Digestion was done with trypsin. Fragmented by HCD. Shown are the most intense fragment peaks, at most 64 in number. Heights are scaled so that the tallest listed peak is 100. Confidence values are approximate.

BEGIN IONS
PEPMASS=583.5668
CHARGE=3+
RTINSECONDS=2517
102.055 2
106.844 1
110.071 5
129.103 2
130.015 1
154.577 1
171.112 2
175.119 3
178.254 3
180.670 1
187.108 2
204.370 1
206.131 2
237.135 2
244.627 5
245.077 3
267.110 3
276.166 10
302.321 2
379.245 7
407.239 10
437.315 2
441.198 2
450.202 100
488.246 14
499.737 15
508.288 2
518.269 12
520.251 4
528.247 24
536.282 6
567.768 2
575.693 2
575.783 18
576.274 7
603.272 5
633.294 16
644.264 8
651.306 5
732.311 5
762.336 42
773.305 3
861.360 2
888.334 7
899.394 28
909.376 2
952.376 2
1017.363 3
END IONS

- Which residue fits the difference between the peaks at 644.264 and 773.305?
  With a residue mass of 129.043, glutamate (E) matches the gap of 129.041.

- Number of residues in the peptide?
  Number of residues: 15.

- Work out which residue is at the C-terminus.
  Arginine, written R.

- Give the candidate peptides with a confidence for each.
  #1 ARDDADEDEEDPDTR, high

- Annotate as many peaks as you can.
  102.055 (imm E), 175.119 (y1), 244.627 (y4^2), 276.166 (y2), 488.246 (y4), 603.272 (y5), 644.264 (b6), 732.311 (y6), 773.305 (b7), 861.360 (y7), 888.334 (b8)

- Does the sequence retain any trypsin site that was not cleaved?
  1, namely after R2.

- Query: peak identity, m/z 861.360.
  m/z 861.360 is identified as y7, representing the last 7 residues (EEDPDTR), charge 1+.

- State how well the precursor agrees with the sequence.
  The calculated m/z comes out at 583.5662, for an error of +1.0 ppm.

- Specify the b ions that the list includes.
  b6, b7 and b8.